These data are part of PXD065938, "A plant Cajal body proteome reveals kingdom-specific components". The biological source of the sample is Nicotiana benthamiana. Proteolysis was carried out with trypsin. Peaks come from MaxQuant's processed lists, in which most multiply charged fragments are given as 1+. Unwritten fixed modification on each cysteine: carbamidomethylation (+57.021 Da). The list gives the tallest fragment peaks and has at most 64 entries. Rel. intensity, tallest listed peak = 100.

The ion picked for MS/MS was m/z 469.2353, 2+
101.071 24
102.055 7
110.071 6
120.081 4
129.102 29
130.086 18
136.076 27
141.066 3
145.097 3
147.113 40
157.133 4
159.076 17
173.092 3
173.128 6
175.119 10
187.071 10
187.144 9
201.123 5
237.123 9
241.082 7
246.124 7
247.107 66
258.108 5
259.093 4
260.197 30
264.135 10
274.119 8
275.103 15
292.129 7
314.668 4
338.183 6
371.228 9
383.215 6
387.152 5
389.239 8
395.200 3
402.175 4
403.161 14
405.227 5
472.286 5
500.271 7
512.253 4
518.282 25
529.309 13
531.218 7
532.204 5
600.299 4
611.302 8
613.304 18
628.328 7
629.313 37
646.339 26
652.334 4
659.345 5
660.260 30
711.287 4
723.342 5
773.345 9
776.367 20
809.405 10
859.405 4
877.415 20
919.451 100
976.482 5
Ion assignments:
- y(1) +K, 147.113
- y(2) +L, 260.197
- y(3) +E, 389.239
- y(4) +E, 518.282
- y(5) +Q, 646.339
- y(6) +Y, 809.405
- b(2) +QY, 292.129
- y(1)-H2O, 129.102
- y(1)-NH3, 130.086
- y(3)-H2O, 371.228
- y(4)-H2O, 500.271
- y(5)-H2O, 628.328
- y(5)-NH3, 629.313
- y(5)-H2O^2, 314.668
- b(2)-H2O, 274.119
- b(2)-NH3, 275.103
- b(3)-H2O, 402.175
- b(3)-NH3, 403.161
- b(4)-H2O, 531.218
- b(4)-NH3, 532.204
- b(5)-H2O, 660.260
- b(6)-H2O, 773.345
- a(1), 101.071
- a(2), 264.135
- int EE-H2O, 241.082
- int QE, 258.108
- int EE, 259.093
- int QEE, 387.152
- imm. E, 102.055
- imm. Y, 136.076
Assignment: QYQEELK
ID confidence: very strong
Monoisotopic mass: 936.4553 Da
Precursor mass error: +0.8 ppm
Explained intensity: 52%
Backbone bonds with an ion: 6 of 6